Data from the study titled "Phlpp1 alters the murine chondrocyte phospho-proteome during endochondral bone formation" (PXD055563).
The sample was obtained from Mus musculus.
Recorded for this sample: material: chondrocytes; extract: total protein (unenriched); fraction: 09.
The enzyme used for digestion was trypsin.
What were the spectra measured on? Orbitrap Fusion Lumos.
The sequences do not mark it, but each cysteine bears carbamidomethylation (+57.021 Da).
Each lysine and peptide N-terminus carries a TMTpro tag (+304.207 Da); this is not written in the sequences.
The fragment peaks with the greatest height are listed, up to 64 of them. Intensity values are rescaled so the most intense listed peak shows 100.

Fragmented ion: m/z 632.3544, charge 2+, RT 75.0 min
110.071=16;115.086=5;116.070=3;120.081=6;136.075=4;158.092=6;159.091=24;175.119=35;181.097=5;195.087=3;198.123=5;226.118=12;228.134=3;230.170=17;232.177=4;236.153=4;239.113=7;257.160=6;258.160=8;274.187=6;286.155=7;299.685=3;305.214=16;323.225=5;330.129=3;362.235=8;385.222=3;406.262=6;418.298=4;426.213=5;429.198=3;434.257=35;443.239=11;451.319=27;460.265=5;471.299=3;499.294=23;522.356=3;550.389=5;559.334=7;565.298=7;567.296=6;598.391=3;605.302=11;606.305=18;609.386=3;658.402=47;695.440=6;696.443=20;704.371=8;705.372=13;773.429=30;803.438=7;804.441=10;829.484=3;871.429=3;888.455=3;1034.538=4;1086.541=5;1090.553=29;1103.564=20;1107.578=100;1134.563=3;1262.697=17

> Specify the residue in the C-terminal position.
Arginine (R).

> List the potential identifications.
ADDVVWVR
Estimated probability: 99%

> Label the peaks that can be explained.
158.092 = y1-NH3 | 159.091 = Imm-W | 175.119 = y1 | 257.160 = y2-NH3 | 274.187 = y2 | 305.214 = intact tag | 330.129 = internal DDV | 385.222 = internal VVW | 429.198 = internal DDVV | 443.239 = y3-NH3 | 460.265 = y3 | 559.334 = y4 | 606.305 = b3 | 658.402 = y5 | 705.372 = b4 | 773.429 = y6 | 804.441 = b5 | 871.429 = y7-NH3 | 888.455 = y7

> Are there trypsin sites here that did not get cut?
No.